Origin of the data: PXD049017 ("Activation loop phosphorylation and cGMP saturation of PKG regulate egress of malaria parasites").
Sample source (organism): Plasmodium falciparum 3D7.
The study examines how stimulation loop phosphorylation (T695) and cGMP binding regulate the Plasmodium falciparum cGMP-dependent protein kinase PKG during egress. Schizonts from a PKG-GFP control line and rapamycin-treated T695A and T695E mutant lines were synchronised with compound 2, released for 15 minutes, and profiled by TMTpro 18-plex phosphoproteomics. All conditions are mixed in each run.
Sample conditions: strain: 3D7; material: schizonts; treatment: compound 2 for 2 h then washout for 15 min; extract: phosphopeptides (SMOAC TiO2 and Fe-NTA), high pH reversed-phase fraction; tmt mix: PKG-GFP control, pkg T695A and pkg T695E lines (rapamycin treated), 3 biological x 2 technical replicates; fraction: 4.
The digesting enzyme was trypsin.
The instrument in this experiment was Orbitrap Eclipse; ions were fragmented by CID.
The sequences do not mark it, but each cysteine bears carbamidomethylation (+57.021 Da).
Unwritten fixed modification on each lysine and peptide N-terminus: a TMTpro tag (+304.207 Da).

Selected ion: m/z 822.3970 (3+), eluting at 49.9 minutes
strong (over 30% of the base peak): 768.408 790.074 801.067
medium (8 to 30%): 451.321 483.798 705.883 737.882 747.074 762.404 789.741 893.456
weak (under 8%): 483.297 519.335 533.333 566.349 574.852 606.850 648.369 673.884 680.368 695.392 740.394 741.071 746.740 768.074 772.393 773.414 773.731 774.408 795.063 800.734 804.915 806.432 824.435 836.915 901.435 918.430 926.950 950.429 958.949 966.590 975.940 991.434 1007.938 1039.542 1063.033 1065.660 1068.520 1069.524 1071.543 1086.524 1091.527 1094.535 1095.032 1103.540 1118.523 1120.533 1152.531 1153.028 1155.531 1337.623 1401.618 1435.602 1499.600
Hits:
1. KNDVM(+15.99)M(+15.99)DS(+79.97)EEDK (99%)
Modifications: oxidation on M5, oxidation on M6 and phosphorylation on S8
Formula: C80[13C]21H169N18[15N]6O39PS2
Explained intensity: 41%
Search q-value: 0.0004
Assignments: {"451.32": "y1", "566.35": "y2", "695.39": "y3", "824.44": "y4", "991.43": "y5", "1499.60": "y9", "966.59": "b3", "483.80": "b3++", "1065.66": "b4", "533.33": "b4++", "606.85": "b5++", "680.37": "b6++", "737.88": "b7++", "950.43": "b10++", "1007.94": "b11++", "806.43": "y4-H2O", "893.46": "y5-H3PO4", "1401.62": "y9-H3PO4", "1435.60": "y9-CH4SO", "772.39": "b8-H3PO4++", "836.92": "b9-H3PO4++", "901.44": "b10-H3PO4++", "958.95": "b11-H3PO4++", "789.74": "precursor-H3PO4+++", "801.07": "precursor-CH4SO+++"}